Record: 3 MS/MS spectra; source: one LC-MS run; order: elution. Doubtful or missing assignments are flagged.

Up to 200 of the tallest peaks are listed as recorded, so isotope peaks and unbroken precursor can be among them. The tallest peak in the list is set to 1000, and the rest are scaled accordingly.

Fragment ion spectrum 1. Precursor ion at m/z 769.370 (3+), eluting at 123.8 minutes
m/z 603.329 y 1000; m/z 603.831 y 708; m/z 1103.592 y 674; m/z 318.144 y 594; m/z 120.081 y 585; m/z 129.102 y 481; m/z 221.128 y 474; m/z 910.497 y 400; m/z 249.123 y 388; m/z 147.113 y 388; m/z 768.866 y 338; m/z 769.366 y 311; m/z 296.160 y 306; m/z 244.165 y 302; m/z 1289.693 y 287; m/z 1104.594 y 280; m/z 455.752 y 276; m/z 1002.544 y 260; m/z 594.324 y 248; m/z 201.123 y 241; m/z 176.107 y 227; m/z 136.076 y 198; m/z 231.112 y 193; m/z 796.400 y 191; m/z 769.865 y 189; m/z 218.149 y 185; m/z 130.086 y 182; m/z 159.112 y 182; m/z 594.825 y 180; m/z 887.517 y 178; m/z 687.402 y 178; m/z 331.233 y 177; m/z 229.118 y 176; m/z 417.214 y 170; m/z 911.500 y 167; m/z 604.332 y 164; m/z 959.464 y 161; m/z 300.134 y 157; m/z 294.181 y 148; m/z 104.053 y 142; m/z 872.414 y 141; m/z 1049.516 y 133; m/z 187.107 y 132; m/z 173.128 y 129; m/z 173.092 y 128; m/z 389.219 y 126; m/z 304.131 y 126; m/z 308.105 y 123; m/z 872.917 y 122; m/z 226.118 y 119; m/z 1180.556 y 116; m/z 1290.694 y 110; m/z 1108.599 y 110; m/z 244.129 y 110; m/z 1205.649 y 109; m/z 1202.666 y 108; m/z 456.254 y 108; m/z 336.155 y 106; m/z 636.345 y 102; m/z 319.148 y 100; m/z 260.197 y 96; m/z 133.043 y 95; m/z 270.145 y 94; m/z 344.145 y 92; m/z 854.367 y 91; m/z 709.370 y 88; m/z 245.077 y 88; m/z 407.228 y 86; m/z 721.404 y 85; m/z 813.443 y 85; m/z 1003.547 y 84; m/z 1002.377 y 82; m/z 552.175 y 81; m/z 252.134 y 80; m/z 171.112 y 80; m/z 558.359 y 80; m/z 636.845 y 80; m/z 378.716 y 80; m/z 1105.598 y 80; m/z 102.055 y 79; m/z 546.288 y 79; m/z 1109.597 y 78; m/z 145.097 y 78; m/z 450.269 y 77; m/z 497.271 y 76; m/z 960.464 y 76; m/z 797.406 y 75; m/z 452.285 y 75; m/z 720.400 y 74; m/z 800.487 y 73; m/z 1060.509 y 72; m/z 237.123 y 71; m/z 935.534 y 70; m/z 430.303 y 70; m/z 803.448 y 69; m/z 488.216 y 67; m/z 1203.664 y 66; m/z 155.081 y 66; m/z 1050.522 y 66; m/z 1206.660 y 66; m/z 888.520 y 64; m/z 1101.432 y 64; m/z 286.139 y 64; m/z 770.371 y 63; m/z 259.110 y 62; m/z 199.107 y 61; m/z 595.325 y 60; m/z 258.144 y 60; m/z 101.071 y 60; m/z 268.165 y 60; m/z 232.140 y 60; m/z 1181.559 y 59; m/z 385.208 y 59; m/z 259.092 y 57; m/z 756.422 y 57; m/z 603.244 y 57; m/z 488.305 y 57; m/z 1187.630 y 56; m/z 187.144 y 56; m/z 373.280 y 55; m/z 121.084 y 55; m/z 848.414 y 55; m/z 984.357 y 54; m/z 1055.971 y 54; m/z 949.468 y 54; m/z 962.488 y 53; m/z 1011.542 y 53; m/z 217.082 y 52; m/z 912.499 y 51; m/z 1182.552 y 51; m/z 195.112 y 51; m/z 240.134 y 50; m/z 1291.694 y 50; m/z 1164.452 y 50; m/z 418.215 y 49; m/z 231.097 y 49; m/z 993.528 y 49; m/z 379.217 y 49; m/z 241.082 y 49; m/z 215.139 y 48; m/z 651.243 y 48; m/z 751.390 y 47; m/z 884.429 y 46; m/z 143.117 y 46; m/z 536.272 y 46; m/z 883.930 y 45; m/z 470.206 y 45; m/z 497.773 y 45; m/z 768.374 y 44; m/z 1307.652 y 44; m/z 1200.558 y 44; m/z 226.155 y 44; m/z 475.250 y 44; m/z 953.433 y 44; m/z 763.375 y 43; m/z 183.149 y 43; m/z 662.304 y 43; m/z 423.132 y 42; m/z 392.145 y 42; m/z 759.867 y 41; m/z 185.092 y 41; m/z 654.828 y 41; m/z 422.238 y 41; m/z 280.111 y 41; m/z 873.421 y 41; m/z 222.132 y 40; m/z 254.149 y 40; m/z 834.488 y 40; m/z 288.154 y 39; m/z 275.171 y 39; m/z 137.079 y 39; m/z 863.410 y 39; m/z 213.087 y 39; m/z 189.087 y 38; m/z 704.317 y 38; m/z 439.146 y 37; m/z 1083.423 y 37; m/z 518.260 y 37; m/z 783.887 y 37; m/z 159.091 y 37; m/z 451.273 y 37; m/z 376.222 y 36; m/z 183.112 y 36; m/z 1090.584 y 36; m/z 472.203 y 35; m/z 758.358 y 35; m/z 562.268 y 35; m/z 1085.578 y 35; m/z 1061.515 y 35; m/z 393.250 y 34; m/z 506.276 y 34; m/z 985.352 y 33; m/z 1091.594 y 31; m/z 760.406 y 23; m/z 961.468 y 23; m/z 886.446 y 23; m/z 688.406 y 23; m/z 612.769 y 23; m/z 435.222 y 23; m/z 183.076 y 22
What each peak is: 147.113 y1, 244.165 y2, 475.250 y5, 546.288 y6, 756.422 y8, 378.716 y8²⁺, 813.443 y9, 407.228 y9²⁺, 910.497 y10, 455.752 y10²⁺, 1011.542 y11, 506.276 y11²⁺, 1108.599 y12, 1205.649 y13, 603.329 y13²⁺, 173.092 b2, 304.131 b3, 1002.377 b8, 1101.432 b9, 129.102 y1-H2O, 130.086 y1-NH3, 226.155 y2-H2O, 993.528 y11-H2O, 497.271 y11-H2O²⁺, 1090.584 y12-H2O, 1187.630 y13-H2O, 594.324 y13-H2O²⁺, 155.081 b2-H2O, 984.357 b8-H2O, 1083.423 b9-H2O, 145.097 a2, 769.366 precursor³⁺, 252.134 internal PGP, 268.165 internal GPI, 294.181 internal VPP, 296.160 internal PPT, 344.145 internal DEV, 392.145 internal FDE, 423.132 internal C[Carbamidomethyl]FD, 439.146 internal MFC[Carbamidomethyl], 552.175 internal C[Carbamidomethyl]FDE, 102.055 immonium E, 104.053 immonium M, 120.081 immonium F, 133.043 immonium C(cam), 121.084 immonium F M+1, 379.217 y8²⁺ M+1, 456.254 y10²⁺ M+1, 497.773 y11-H2O²⁺ M+1, 594.825 y13-H2O²⁺ M+1, 595.325 y13-H2O²⁺ M+2, 603.831 y13²⁺ M+1, 604.332 y13²⁺ M+2, 911.500 y10 M+1, 912.499 y10 M+2, 1091.594 y12-H2O M+1, 1109.597 y12 M+1, 1206.660 y13 M+1
Peptide matches:
* TAMFC[Carbamidomethyl]FDEVPPTPGPIASGSPK, probability 90%
Intensity explained: 40%; Source protein: Synaptopodin 2-like protein (SYNPO2L, Q9H987); Organism: Homo sapiens; Measured neutral mass: 2305.088 Da
Likely interfering peptide: FTSVTDSLEQVLAK, 2+, precursor 769.41. Ions: 218.149 y2, 249.123 b2, 331.233 y3, 336.155 b3, 430.303 y4, 435.222 b4, 536.272 b5, 558.359 y5, 687.402 y6, 800.487 y7, 887.517 y8, 1002.544 y9, 1103.592 y10, 1202.666 y11, 1289.693 y12

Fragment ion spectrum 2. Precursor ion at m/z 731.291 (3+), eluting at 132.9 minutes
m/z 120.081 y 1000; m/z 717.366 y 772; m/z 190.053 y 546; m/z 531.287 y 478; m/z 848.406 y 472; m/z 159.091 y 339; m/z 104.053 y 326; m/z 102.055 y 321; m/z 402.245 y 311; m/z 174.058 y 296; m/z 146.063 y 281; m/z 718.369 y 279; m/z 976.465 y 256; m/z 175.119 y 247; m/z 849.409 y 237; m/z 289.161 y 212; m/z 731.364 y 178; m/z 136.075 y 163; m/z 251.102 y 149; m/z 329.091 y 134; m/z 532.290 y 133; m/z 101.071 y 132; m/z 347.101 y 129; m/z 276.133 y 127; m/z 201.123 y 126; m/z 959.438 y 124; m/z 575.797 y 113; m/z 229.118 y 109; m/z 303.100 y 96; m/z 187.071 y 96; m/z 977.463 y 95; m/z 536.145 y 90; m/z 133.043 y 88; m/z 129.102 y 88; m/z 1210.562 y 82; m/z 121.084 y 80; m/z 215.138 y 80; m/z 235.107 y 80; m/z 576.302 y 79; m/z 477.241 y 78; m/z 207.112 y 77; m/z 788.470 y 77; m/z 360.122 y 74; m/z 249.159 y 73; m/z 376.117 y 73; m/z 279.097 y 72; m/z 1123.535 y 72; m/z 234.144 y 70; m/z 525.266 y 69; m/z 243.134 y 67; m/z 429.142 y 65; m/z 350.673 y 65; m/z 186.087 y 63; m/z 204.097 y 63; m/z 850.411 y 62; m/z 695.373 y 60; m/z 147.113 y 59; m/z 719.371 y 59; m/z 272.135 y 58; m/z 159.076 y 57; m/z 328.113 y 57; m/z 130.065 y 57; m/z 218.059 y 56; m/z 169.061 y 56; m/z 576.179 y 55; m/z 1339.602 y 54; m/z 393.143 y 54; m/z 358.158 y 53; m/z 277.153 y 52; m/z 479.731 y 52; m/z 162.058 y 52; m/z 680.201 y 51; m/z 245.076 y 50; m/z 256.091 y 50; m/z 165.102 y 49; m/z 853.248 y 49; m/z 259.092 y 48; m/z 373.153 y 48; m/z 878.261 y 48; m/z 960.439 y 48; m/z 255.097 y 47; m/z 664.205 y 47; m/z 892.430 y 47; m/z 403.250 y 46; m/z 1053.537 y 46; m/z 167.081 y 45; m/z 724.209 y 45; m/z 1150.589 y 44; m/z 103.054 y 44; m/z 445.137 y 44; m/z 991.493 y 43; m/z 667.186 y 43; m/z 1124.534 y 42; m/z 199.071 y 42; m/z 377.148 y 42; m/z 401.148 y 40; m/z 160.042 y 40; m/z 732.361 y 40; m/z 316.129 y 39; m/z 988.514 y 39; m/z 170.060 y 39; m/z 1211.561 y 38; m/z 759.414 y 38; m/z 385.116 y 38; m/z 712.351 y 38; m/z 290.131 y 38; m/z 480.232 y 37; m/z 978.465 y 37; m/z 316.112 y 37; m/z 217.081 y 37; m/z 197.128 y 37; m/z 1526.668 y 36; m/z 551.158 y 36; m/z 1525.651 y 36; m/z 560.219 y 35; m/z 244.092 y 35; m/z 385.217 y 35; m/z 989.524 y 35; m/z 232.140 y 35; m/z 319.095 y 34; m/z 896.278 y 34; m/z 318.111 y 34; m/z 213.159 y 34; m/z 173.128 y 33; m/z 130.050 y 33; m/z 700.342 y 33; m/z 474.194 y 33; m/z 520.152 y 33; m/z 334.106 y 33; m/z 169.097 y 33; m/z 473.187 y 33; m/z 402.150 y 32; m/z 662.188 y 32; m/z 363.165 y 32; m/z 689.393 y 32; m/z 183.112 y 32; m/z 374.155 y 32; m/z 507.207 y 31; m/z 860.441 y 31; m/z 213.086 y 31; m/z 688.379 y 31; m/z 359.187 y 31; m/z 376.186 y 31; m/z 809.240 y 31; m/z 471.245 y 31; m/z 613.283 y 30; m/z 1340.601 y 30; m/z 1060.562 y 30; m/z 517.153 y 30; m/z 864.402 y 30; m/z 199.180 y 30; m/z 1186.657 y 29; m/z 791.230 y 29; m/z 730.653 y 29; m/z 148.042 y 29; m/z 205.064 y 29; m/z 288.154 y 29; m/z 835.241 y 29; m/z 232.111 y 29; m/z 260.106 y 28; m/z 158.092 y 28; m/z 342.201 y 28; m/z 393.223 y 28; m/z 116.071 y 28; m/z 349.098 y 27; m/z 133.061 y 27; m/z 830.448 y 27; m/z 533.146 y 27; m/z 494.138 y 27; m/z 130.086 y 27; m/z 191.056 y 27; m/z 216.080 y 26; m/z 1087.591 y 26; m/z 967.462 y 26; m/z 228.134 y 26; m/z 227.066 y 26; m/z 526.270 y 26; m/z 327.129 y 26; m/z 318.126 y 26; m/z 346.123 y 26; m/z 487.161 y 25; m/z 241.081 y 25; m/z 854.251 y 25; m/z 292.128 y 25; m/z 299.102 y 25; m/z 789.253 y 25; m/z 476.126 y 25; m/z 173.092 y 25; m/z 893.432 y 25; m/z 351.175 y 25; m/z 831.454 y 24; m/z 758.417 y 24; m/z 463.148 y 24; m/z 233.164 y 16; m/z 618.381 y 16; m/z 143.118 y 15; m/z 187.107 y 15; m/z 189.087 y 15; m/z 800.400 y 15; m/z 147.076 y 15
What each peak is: 175.119 y1, 289.161 y2, 402.245 y3, 531.287 y4, 717.366 y5, 359.187 y5²⁺, 848.406 y6, 976.465 y7, 1123.535 y8, 1210.562 y9, 1339.602 y10, 190.053 b1, 319.095 b2, 376.117 b3, 536.145 b4, 667.186 b5, 724.209 b6, 853.248 b7, 158.092 y1-NH3, 272.135 y2-NH3, 385.217 y3-NH3, 700.342 y5-NH3, 350.673 y5-NH3²⁺, 959.438 y7-NH3, 479.731 y7-H2O²⁺, 255.097 b2-CH4SO, 789.253 b7-CH4SO, 835.241 b7-H2O, 162.058 a1, 159.076 internal EG-CO, 169.061 internal EG-H2O, 187.071 internal EG, 189.087 internal ES-CO, 199.071 internal ES-H2O, 207.112 internal SF-CO, 215.138 internal EL-CO, 217.081 internal ES, 218.059 internal GC[Carbamidomethyl], 228.134 internal LN, 232.111 internal QM-CO, 235.107 internal SF, 241.081 internal EE-H2O, 243.134 internal EL, 259.092 internal EE, 260.106 internal QM, 276.133 internal FQ, 290.131 internal MW-CO, 316.112 internal GEE, 316.129 internal WE, 318.111 internal MGE, 318.126 internal MW, 328.113 internal EES-H2O, 329.091 internal EGC[Carbamidomethyl]-H2O, 346.123 internal EES, 347.101 internal EGC[Carbamidomethyl], 349.098 internal GC[Carbamidomethyl]M, 363.165 internal SFQ, 101.071 immonium Q, 102.055 immonium E, 104.053 immonium M, 120.081 immonium F, 133.043 immonium C(cam), 159.091 immonium W, 121.084 immonium F M+1, 191.056 b1 M+1, 351.175 y5-NH3²⁺ M+1, 403.250 y3 M+1, 480.232 y7-H2O²⁺ M+1, 532.290 y4 M+1, 718.369 y5 M+1, 719.371 y5 M+2, 849.409 y6 M+1, 850.411 y6 M+2, 854.251 b7 M+1, 960.439 y7-NH3 M+1, 977.463 y7 M+1, 978.465 y7 M+2, 1124.534 y8 M+1, 1211.561 y9 M+1, 1340.601 y10 M+1
Peptide matches:
* [Acetyl]-M[Oxidation]EGC[Carbamidomethyl]MGEESFQMWELNR, probability 60%
* [Acetyl]-MEGC[Carbamidomethyl]M[Oxidation]GEESFQMWELNR, probability 35%
Source protein: Nestin (NES, P48681); Organism: Homo sapiens; Measured neutral mass: 2190.851 Da

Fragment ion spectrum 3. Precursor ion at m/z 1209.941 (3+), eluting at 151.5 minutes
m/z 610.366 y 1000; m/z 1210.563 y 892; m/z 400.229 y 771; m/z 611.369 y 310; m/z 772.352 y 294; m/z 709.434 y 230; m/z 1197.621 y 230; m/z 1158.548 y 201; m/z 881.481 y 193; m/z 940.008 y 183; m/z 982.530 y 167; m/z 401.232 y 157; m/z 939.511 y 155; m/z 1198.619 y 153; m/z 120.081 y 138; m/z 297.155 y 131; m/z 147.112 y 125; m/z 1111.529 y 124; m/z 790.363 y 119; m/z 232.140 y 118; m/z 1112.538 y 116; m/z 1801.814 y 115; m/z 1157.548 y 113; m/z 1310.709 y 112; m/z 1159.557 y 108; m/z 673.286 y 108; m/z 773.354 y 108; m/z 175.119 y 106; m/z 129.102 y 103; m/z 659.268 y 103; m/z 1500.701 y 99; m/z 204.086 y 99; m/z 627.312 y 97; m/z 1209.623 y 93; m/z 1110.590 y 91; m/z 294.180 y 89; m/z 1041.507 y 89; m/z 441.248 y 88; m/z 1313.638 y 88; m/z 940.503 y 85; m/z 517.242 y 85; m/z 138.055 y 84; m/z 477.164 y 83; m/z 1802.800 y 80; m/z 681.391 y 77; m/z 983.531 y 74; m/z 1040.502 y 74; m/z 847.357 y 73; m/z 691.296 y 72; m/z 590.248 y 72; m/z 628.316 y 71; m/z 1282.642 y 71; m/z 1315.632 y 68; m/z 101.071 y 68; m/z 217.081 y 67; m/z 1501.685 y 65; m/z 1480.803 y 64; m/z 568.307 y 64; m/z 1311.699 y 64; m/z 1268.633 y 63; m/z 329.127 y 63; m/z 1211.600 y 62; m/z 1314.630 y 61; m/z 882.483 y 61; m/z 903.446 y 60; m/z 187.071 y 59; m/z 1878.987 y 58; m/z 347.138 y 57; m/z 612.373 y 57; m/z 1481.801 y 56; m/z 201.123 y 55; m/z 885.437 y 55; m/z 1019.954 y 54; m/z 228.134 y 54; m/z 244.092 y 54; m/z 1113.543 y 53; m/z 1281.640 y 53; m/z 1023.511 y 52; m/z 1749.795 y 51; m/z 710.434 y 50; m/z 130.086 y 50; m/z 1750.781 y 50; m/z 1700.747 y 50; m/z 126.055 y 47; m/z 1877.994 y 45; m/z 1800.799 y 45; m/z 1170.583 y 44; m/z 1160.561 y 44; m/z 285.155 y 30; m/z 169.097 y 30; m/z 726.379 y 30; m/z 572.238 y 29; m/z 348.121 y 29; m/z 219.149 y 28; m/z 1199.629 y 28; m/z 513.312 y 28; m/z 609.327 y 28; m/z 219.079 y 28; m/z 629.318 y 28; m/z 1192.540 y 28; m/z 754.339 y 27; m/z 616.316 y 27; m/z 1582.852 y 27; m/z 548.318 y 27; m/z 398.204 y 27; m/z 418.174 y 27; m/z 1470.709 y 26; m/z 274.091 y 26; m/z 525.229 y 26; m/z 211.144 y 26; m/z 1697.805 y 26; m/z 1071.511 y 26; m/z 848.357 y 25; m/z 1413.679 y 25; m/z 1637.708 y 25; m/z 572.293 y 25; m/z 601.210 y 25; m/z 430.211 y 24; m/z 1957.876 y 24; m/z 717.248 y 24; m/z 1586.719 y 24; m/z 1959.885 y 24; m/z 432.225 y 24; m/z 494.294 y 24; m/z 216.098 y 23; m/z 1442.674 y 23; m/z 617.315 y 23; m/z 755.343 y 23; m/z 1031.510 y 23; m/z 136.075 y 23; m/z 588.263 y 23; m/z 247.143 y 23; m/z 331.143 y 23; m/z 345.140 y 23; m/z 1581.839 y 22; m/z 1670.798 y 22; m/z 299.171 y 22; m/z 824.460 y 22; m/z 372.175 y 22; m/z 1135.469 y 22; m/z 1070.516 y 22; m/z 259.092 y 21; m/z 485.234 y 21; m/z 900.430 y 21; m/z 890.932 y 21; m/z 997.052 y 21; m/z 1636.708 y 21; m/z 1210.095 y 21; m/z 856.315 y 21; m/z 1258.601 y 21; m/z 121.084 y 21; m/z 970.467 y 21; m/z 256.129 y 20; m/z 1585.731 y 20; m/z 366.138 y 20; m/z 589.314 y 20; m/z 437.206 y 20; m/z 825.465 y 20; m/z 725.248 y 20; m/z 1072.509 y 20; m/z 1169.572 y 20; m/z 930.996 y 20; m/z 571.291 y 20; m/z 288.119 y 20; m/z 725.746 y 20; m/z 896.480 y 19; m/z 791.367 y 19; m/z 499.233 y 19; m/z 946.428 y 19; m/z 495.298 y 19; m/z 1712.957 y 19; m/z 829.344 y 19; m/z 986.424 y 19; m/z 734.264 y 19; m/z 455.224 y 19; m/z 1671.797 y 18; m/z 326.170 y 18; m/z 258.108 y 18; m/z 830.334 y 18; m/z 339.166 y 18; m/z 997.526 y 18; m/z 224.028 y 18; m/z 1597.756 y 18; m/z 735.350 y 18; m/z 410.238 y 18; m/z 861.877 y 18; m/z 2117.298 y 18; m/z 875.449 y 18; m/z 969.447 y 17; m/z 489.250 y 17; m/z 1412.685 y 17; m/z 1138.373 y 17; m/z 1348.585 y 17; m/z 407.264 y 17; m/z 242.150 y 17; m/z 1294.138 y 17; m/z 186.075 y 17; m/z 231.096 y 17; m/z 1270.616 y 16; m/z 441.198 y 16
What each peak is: 175.119 y1, 232.140 y2, 400.229 y4, 513.312 y5, 610.366 y6, 709.434 y7, 824.460 y8, 881.481 y9, 441.248 y9²⁺, 982.530 y10, 1110.590 y11, 1197.621 y12, 1310.709 y13, 1480.803 y15, 1877.994 y19, 939.511 y19²⁺, 219.079 b2, 348.121 b3, 477.164 b4, 590.248 b5, 691.296 b6, 790.363 b7, 903.446 b8, 1031.510 b9, 1636.708 b14, 1749.795 b15, 930.996 y19-NH3²⁺, 572.238 b5-H2O, 673.286 b6-H2O, 772.352 b7-H2O, 885.437 b8-H2O, 875.449 a8, 169.097 internal PA, 201.123 internal TV, 211.144 internal LP, 216.098 internal SQ, 231.096 internal EE-CO, 242.150 internal IQ, 258.108 internal QE, 259.092 internal EE, 297.155 internal PAQ, 345.140 internal SQE, 372.175 internal EEL, 398.204 internal PAQT, 407.264 internal VPLP, 410.238 internal LPAQ, 455.224 internal PAQTG, 568.307 internal PAQTGL, 101.071 immonium Q, 401.232 y4 M+1, 611.369 y6 M+1, 612.373 y6 M+2, 710.434 y7 M+1, 773.354 b7-H2O M+1, 791.367 b7 M+1, 825.465 y8 M+1, 882.483 y9 M+1, 940.008 y19²⁺ M+1, 940.503 y19²⁺ M+2, 983.531 y10 M+1, 1198.619 y12 M+1, 1199.629 y12 M+2, 1481.801 y15 M+1, 1637.708 b14 M+1, 1878.987 y19 M+1
Peptide matches:
* SMEELTVIQC[Carbamidomethyl]TSQELPAQTGLLSQTGDVPLPAGR via the M+1 peak, probability 90%
Intensity explained: 50%; Source protein: Uncharacterized protein FLJ45252 (Q6ZSR9); Organism: Homo sapiens; Measured neutral mass: 3626.801 Da (M+1 peak)

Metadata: Sample organism: Homo sapiens. Sample conditions: method: strong cation exchange fractionation; extract: strong cation exchange peptide fraction; fraction: SCX fraction 3. Digest: trypsin. The fragments were produced by HCD.